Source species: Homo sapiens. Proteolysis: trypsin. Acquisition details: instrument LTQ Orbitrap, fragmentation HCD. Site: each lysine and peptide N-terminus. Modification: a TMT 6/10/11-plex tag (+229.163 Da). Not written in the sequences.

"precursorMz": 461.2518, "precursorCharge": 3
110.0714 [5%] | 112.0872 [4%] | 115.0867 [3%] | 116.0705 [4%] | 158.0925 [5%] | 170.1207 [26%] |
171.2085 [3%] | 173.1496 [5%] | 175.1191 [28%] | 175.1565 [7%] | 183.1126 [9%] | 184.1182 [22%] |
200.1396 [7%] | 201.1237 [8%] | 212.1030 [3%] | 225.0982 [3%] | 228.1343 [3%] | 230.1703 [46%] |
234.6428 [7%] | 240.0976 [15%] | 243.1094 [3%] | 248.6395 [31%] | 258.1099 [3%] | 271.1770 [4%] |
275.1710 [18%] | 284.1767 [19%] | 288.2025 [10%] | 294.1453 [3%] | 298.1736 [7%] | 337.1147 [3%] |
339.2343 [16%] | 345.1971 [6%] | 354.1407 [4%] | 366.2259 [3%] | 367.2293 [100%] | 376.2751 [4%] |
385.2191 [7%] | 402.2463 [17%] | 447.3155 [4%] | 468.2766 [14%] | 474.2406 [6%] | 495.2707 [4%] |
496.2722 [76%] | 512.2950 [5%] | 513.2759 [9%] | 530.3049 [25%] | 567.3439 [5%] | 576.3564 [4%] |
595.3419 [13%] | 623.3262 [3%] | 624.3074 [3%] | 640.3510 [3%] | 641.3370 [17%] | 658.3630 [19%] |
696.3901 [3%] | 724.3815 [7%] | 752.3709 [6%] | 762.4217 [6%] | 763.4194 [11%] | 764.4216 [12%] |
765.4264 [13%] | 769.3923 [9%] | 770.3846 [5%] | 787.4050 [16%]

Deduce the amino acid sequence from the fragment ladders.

Precursor m/z 461.2518, charge 3+, neutral mass 1380.734 Da.

Beginning at water plus a proton (19.018), read the y ions from the C-terminus:
y1 175.1191: +156.1013 = R
y2 288.2025: +113.0834 = L/I
y3 402.2463: +114.0438 = N
y4 530.3049: +128.0586 = Q
y5 658.3630: +128.0581 = Q
y6 787.4050: +129.0420 = E
The gap from the last y ion to the whole peptide (MH+) is 594.34, which corresponds to a gap, not read here

Reading the b ions from the N-terminus, with a proton (1.007) as the start:
b1 367.2293: +366.2220 = H with the terminal +229.16
b2 496.2722: +129.0429 = E
b3 595.3419: +99.0697 = V
b4 724.3815: +129.0396 = E

Result: HEVEQQNIR, 1380.731 Da (calculated). The ladders do not distinguish L from I.

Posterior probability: 99%
Identified fragments: immonium H (110.0714), immonium R-NH3 (112.0872), y_1-NH3 (158.0925), y_1 (175.1191), b_1 2+ (184.1182), internal NI-CO (200.1396), internal NI (228.1343), whole tag (230.1703), internal EQ-H2O (240.0976), internal QN (243.1094), b_2 2+ (248.6395), internal EQ (258.1099), y_2-NH3 (271.1770), y_2 (288.2025), b_3 2+ (298.1736), a_1 (339.2343), b_1 (367.2293), y_3-NH3 (385.2191), y_3 (402.2463), a_2 (468.2766), b_2 (496.2722), y_4-H2O (512.2950), y_4-NH3 (513.2759), y_4 (530.3049), a_3 (567.3439), b_3 (595.3419), y_5-NH3 (641.3370), y_5 (658.3630), a_4 (696.3901), b_4 (724.3815), y_6-H2O (769.3923), y_6-NH3 (770.3846), y_6 (787.4050)